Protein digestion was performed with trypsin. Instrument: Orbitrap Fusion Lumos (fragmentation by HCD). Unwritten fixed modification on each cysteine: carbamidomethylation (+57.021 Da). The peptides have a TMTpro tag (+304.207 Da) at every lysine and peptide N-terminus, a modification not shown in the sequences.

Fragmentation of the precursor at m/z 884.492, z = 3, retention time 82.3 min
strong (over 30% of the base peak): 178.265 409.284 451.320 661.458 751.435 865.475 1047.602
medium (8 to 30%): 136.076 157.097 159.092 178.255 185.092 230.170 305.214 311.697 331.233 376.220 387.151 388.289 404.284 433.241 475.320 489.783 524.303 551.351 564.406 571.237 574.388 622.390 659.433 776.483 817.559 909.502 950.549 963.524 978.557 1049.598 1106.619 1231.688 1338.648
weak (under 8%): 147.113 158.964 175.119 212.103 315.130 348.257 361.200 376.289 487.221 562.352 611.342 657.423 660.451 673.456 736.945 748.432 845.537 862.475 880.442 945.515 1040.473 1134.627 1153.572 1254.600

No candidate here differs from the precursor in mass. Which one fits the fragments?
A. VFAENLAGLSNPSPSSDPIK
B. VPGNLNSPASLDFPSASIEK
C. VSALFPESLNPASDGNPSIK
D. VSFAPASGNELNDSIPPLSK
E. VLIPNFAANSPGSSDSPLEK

A - VFAENLAGLSNPSPSSDPIK.

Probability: 99%
Labelled peaks:
ion	m/z
y1	451.320
y2	564.406
y3	661.458
y3²⁺	331.233
y4	776.483
y6	950.549
y7	1047.602
y7²⁺	524.303
y8	1134.627
y9	1231.688
b1	404.284
b2	551.351
b3	622.390
b4	751.435
b5	865.475
b6	978.557
b7	1049.598
b8	1106.619
a1	376.289
internal-PS-CO	157.097
internal-PS	185.092
internal-NP	212.103
internal-AEN	315.130
internal-PSSD	387.151
internal-PSPSSD	571.237
tag ion	305.214